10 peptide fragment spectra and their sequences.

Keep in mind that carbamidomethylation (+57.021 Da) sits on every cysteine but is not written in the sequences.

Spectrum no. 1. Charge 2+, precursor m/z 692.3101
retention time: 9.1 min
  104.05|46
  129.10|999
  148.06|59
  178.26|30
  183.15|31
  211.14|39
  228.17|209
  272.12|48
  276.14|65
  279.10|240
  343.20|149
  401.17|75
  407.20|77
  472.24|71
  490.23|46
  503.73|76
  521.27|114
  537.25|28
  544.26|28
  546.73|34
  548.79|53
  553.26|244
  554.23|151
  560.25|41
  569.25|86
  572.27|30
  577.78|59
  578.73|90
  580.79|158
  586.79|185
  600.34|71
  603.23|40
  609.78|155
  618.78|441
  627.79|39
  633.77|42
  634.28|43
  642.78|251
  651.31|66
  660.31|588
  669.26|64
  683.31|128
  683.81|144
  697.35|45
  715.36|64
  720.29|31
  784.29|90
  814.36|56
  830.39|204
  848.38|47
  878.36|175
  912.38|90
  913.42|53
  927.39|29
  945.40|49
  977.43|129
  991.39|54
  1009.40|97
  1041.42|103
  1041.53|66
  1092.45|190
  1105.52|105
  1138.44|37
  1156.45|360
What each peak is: 148.06 -> y1 | 279.10 -> y2 | 407.20 -> y3 | 554.23 -> y4 | 669.26 -> y5 | 784.29 -> y6 | 912.38 -> y7 | 1041.42 -> y8 | 1156.45 -> y9 | 578.73 -> y9^2 | 642.78 -> y10^2 | 228.17 -> b2 | 343.20 -> b3 | 472.24 -> b4 | 600.34 -> b5 | 715.36 -> b6 | 830.39 -> b7 | 977.43 -> b8 | 1105.52 -> b9 | 553.26 -> b9^2 | 618.78 -> b10^2 | 490.23 -> y4-64 | 720.29 -> y6-64 | 848.38 -> y7-64 | 1092.45 -> y9-64 | 1138.44 -> y9-18 | 546.73 -> y9-64^2 | 633.77 -> y10-18^2 | 211.14 -> b2-17 | 697.35 -> b6-18 | 1041.53 -> b9-64 | 544.26 -> b9-18^2 | 609.78 -> b10-18^2 | 660.31 -> p-64^2 | 683.31 -> p-18^2 | 276.14 -> int(M[Oxidation]K) | 104.05 -> imm M | 634.28 -> y10-18^2+i | 683.81 -> p-18^2+i
Match: VKDEKDDM[Oxidation]KME
Confidence in the match: 0.99
Backbone bonds with an ion: 10 of 10 | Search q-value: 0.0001 | Protein match: Protein LLP homolog (LLPH, Q9BRT6)

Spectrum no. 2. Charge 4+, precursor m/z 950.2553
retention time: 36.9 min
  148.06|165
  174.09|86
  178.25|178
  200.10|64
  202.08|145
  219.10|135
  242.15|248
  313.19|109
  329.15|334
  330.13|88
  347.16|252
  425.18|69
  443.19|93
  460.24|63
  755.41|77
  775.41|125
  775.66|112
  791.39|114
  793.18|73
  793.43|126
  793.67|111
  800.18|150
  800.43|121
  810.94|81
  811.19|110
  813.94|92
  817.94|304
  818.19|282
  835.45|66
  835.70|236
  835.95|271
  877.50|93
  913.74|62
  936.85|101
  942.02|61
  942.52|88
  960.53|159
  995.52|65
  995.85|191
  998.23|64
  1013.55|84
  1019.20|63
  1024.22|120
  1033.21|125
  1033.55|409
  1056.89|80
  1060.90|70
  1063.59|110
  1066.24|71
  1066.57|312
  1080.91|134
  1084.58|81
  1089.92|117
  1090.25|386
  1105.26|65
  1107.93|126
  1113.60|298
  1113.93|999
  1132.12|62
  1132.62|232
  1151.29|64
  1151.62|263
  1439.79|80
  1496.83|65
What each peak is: 148.06 -> y1 | 219.10 -> y2 | 347.16 -> y3 | 460.24 -> y4 | 202.08 -> b2 | 1063.59 -> b21^2 | 1132.12 -> b22^2 | 995.52 -> b28^3 | 1033.21 -> b29^3 | 1066.24 -> b30^3 | 1089.92 -> b31^3 | 1113.60 -> b32^3 | 1151.29 -> b33^3 | 329.15 -> y3-18 | 330.13 -> y3-17 | 443.19 -> b5-18 | 174.09 -> a2 | 242.15 -> int(VAA) | 313.19 -> int(AIQ) | 995.85 -> b28^3+i | 1033.55 -> b29^3+i | 1090.25 -> b31^3+i | 1113.93 -> b32^3+i
Match: NSTSAPAAKPKRAKASKKSTDHPKYSDMIVAAIQAE
Confidence in the match: 0.90
Backbone bonds with an ion: 11 of 35 | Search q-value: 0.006 | Protein match: Histone H1.0 (H1-0, P07305)

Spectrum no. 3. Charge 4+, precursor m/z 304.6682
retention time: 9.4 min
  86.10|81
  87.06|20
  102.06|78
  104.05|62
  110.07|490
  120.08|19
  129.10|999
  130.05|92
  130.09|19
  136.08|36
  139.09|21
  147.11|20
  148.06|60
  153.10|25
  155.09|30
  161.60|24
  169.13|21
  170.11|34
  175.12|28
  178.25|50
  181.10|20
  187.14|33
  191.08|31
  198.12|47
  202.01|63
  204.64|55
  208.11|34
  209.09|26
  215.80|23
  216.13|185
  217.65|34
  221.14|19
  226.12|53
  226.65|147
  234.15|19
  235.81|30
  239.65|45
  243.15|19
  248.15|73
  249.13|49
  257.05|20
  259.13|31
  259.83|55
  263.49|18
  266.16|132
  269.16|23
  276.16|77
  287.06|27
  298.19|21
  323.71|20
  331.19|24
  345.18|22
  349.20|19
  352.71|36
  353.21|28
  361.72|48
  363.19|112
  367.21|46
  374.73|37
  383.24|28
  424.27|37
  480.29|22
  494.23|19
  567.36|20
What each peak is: 148.06 -> y1 | 276.16 -> y2 | 363.19 -> y3 | 494.23 -> y4 | 266.16 -> b2 | 367.21 -> b3 | 480.29 -> b4 | 361.72 -> b6^2 | 130.05 -> y1-18 | 259.13 -> y2-17 | 345.18 -> y3-18 | 248.15 -> b2-18 | 249.13 -> b2-17 | 349.20 -> b3-18 | 352.71 -> b6-18^2 | 353.21 -> b6-17^2 | 86.10 -> imm L/I | 87.06 -> imm N | 102.06 -> imm E | 104.05 -> imm M | 110.07 -> imm H
Match: HKTIKNMSKE
Confidence in the match: 0.99
Backbone bonds with an ion: 7 of 9 | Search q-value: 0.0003 | Protein match: Centromere protein V (CENPV, Q7Z7K6)

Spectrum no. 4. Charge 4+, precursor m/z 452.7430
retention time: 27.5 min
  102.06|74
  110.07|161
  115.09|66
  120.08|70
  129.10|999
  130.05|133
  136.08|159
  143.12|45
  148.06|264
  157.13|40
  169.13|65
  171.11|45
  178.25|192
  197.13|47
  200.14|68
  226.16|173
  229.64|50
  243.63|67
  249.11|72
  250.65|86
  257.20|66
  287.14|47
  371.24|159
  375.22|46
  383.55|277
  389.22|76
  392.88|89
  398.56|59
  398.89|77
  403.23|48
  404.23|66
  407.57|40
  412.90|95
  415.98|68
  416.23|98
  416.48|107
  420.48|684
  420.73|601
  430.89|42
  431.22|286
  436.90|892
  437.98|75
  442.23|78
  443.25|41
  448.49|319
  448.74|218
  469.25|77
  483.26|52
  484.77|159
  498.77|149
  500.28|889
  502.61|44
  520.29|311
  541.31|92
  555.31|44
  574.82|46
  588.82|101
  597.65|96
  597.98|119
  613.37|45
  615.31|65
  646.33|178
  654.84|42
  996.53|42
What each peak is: 148.06 -> y1 | 403.23 -> y3 | 500.28 -> y4 | 250.65 -> y4^2 | 615.31 -> y5 | 243.63 -> b3^2 | 398.56 -> b9^3 | 654.84 -> b10^2 | 436.90 -> b10^3 | 469.25 -> b11^3 | 130.05 -> y1-18 | 287.14 -> y2-17 | 483.26 -> y4-17 | 443.25 -> b6-17^2 | 520.29 -> b8-17^2 | 588.82 -> b9-17^2 | 646.33 -> b10-17^2 | 448.49 -> p-17^4 | 102.06 -> imm E | 110.07 -> imm H | 120.08 -> imm F | 398.89 -> b9^3+i | 448.74 -> p-17^4+i
Match: [Acetyl]-MRRFLRPGHDPVRE
Confidence in the match: 0.90
Backbone bonds with an ion: 5 of 13 | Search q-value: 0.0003 | Protein match: LLGL scribble cell polarity complex component 2 (LLGL2, Q6P1M3)

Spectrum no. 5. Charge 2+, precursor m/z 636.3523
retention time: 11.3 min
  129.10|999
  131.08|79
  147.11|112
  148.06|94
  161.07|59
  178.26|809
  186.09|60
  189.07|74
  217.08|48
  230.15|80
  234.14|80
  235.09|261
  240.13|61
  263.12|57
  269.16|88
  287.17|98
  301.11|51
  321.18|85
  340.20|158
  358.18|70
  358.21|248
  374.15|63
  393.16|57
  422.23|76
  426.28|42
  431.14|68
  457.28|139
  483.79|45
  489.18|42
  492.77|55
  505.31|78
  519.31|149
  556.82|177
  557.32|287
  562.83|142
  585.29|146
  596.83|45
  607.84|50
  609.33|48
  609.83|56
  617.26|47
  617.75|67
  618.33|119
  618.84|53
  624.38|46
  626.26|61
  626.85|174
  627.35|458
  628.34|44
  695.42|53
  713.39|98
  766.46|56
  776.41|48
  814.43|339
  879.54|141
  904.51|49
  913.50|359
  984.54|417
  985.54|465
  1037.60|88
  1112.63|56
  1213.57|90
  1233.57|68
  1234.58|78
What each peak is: 148.06 -> y1 | 235.09 -> y2 | 393.16 -> y4 | 776.41 -> y8 | 904.51 -> y9 | 240.13 -> b2 | 624.38 -> b5 | 695.42 -> b6 | 766.46 -> b7 | 879.54 -> b8 | 483.79 -> b9^2 | 1037.60 -> b10 | 519.31 -> b10^2 | 562.83 -> b11^2 | 217.08 -> y2-18 | 340.20 -> a3 | 627.35 -> p-18^2
Match: [Gln->pyro-Glu]-QKQKKAALSASE
Confidence in the match: 0.99
Backbone bonds with an ion: 10 of 11 | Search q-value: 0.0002 | Protein match: Apoptosis-inducing factor 1, mitochondrial (AIFM1, O95831)

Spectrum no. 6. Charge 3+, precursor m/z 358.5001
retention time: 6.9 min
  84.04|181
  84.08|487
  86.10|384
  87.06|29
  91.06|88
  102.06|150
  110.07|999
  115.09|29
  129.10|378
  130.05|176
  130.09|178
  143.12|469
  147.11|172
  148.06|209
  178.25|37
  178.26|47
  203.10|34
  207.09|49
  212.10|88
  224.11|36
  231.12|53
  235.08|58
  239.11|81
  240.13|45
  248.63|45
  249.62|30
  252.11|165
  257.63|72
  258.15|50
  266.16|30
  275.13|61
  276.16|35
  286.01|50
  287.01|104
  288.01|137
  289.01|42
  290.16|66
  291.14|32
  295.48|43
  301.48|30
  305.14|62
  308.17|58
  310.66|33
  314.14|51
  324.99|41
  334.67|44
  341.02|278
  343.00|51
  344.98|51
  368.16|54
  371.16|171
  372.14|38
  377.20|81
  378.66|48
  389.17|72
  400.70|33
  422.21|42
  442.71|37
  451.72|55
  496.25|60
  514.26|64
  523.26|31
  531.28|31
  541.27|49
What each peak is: 148.06 -> y1 | 266.16 -> b2 | 541.27 -> b5 | 130.05 -> y1-18 | 422.21 -> b4-18 | 212.10 -> b4-17^2 | 523.26 -> b5-18 | 310.66 -> b6-18^2 | 84.04 -> imm E-18 | 84.08 -> imm K-17 | 87.06 -> imm N | 102.06 -> imm E | 110.07 -> imm H
Match: KHSSTPNSSE
Confidence in the match: 0.90
Backbone bonds with an ion: 3 of 9 | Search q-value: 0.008 | Protein match: Protein SREK1IP1 (SREK1IP1, Q8N9Q2)

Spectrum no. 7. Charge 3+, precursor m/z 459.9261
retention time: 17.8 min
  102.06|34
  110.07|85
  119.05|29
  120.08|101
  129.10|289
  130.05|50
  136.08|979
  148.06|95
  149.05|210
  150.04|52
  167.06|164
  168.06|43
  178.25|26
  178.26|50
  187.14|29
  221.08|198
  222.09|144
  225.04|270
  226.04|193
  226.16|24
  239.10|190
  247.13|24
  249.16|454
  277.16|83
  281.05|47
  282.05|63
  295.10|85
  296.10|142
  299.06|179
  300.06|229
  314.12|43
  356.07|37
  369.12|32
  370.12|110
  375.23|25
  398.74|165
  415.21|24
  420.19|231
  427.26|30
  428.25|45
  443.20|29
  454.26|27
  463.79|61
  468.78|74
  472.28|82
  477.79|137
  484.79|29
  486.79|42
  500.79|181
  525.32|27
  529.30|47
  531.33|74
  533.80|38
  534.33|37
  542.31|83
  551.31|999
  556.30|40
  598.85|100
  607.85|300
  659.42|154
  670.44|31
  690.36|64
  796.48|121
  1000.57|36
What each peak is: 148.06 -> y1 | 247.13 -> y2 | 375.23 -> y3 | 531.33 -> y4 | 659.42 -> y5 | 796.48 -> y6 | 398.74 -> y6^2 | 472.28 -> y7^2 | 1000.57 -> y8 | 500.79 -> y8^2 | 551.31 -> y9^2 | 607.85 -> y10^2 | 277.16 -> b2 | 130.05 -> y1-18 | 542.31 -> y9-18^2 | 598.85 -> y10-18^2 | 249.16 -> a2 | 454.26 -> p-17^3 | 443.20 -> int(TGFH) | 102.06 -> imm E | 110.07 -> imm H | 120.08 -> imm F | 136.08 -> imm Y
Match: YLTGFHKRKVE
Confidence in the match: 0.99
Backbone bonds with an ion: 10 of 10 | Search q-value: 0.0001 | Protein match: Nucleolar protein 12 (NOL12, Q9UGY1)

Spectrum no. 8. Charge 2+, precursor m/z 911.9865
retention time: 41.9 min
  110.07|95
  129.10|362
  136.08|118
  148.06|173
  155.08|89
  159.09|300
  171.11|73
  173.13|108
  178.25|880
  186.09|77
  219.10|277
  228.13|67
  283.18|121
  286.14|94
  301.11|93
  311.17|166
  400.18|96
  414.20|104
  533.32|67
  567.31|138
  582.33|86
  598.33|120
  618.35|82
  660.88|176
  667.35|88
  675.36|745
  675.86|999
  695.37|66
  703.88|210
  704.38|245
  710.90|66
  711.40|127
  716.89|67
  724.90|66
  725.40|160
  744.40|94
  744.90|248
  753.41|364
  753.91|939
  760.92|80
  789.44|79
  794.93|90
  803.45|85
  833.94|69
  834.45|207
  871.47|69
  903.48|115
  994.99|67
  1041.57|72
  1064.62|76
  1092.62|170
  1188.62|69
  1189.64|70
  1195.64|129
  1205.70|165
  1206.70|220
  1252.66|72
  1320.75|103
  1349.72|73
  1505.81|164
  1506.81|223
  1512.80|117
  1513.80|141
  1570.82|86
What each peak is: 148.06 -> y1 | 219.10 -> y2 | 1188.62 -> y11 | 1512.80 -> y15 | 833.94 -> y17^2 | 311.17 -> b4 | 1092.62 -> b12 | 1205.70 -> b13 | 1505.81 -> b16 | 753.41 -> b16^2 | 744.40 -> b16-18^2 | 129.10 -> a2 | 283.18 -> a4 | 1064.62 -> a12 | 903.48 -> p-17^2 | 228.13 -> int(GGI) | 286.14 -> int(ADV) | 301.11 -> int(NAD) | 400.18 -> int(NADV) | 414.20 -> int(LNAD) | 582.33 -> int(PGGITR) | 1206.70 -> b13+i | 1506.81 -> b16+i | 1513.80 -> y15+i
Match: VGPGPGGITRSILNADVAE
Confidence in the match: 0.90
Backbone bonds with an ion: 8 of 18 | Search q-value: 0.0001 | Protein match: Dimethyladenosine transferase 1, mitochondrial (TFB1M, Q8WVM0)

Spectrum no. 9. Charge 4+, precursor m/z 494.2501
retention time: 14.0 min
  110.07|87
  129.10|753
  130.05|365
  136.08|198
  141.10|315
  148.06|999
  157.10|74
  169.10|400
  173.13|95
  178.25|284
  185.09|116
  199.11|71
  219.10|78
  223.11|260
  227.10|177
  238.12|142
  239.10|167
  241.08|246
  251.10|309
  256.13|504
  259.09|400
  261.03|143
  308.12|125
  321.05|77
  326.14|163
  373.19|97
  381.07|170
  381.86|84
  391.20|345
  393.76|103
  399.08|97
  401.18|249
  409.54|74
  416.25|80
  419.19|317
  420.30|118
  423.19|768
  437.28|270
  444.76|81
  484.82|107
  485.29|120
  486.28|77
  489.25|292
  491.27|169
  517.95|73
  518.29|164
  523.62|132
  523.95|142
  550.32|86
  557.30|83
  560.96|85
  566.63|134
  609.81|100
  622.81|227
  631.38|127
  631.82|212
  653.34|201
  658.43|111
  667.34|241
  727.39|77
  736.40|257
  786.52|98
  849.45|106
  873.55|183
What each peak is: 148.06 -> y1 | 129.10 -> b2^2 | 486.28 -> b10^2 | 550.32 -> b12^2 | 736.40 -> b15^2 | 491.27 -> b15^3 | 523.62 -> b16^3 | 849.45 -> b17^2 | 566.63 -> b17^3 | 130.05 -> y1-18 | 259.09 -> y2-18 | 727.39 -> b15-18^2 | 523.95 -> b16^3+i
Match: KKGKGSLGSQGAKDEPEEE
Confidence in the match: 0.90
Backbone bonds with an ion: 7 of 18 | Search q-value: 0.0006 | Protein match: Treacle protein (TCOF1, Q13428)

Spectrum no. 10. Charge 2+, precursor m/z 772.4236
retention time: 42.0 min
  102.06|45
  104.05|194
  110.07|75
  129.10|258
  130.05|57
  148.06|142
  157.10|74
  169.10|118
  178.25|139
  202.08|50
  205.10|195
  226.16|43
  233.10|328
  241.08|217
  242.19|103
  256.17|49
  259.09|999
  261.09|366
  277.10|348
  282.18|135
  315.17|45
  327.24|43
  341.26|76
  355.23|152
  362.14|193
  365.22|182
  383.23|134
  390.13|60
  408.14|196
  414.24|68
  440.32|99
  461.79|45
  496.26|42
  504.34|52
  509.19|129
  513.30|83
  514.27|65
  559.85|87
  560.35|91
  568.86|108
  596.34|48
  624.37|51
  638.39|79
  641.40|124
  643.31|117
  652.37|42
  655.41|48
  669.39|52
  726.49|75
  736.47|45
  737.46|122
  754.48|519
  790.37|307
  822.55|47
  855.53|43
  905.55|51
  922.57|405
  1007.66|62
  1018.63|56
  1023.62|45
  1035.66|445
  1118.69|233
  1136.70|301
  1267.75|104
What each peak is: 148.06 -> y1 | 277.10 -> y2 | 408.14 -> y3 | 509.19 -> y4 | 790.37 -> y7 | 242.19 -> b2 | 341.26 -> b3 | 440.32 -> b4 | 641.40 -> b6 | 754.48 -> b7 | 922.57 -> b9 | 461.79 -> b9^2 | 1035.66 -> b10 | 1136.70 -> b11 | 568.86 -> b11^2 | 1267.75 -> b12 | 130.05 -> y1-18 | 259.09 -> y2-18 | 390.13 -> y3-18 | 624.37 -> b6-17 | 736.47 -> b7-18 | 737.46 -> b7-17 | 905.55 -> b9-17 | 1018.63 -> b10-17 | 1118.69 -> b11-18 | 559.85 -> b11-18^2 | 726.49 -> a7 | 1007.66 -> a10 | 169.10 -> int(PA) | 202.08 -> int(SN) | 205.10 -> int(TM-28) | 233.10 -> int(TM) | 261.09 -> int(ME) | 282.18 -> int(LPA) | 315.17 -> int(SNL) | 327.24 -> int(KVV) | 362.14 -> int(TME) | 383.23 -> int(PAIT) | 414.24 -> int(VSNL) | 514.27 -> int(PAITM) | 643.31 -> int(PAITME) | 102.06 -> imm E | 104.05 -> imm M | 560.35 -> b11-18^2+i
Match: IKVVSNLPAITMEE
Confidence in the match: 0.99
Backbone bonds with an ion: 10 of 13 | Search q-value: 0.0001 | Protein match: U3 small nucleolar ribonucleoprotein protein MPP10 (MPHOSPH10, O00566)

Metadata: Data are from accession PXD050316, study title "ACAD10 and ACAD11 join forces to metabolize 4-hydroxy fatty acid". organism=Homo sapiens. Experimental condition: material: cell lysate affinity pull-down; extract: anti-HA pull-down. Peptides were produced with Glu-C as the protease. Fragmentation: HCD; instrument: Orbitrap Fusion Lumos.